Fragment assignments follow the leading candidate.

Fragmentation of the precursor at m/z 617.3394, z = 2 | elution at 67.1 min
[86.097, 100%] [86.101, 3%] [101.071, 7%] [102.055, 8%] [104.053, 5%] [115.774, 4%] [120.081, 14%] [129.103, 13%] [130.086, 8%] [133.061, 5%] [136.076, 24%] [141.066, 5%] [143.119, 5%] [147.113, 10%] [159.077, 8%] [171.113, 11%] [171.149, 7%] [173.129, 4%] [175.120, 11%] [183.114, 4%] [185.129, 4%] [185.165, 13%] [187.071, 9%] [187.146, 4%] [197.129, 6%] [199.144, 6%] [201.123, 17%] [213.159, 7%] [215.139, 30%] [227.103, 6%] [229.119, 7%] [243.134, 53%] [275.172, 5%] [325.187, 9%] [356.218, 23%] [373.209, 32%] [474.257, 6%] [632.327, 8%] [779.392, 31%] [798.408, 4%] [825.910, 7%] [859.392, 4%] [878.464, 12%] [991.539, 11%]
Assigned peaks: immonium L/I (86.097) | immonium E (102.055) | immonium F (120.081) | y1-H2O (129.103) | y1-NH3 (130.086) | internal-SA-H2O (141.066) | y1 (147.113) | internal-SA (159.077) | internal-LV-CO (185.165) | internal-LV (213.159) | a2 (215.139) | internal-PE (227.103) | b2 (243.134) | b3 (356.218) | y3 (373.209) | y4 (474.257) | y6 (632.327) | y7 (779.392) | y8 (878.464) | y9 (991.539)
Candidate sequences: {"IELVFSATPEK": "secure"}
PTMs: none; Elemental formula: C57H92N12O18; Mass error: -0.8 ppm; Intensity explained: 70%; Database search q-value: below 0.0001; Species: Bos taurus; Precursor neutral mass: 1232.664 Da; Residues whose order the peaks leave open: I1-E2, S6-A7, P9-E10

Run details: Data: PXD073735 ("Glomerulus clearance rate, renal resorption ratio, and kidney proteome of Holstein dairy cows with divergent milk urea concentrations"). The specimen is from Bos taurus. Recorded for this sample: strain: German Holstein; material: kidney cortex and medulla; medium: total mixed ration, 15% crude protein. Digestion protease: trypsin. These spectra were measured on Q Exactive HF.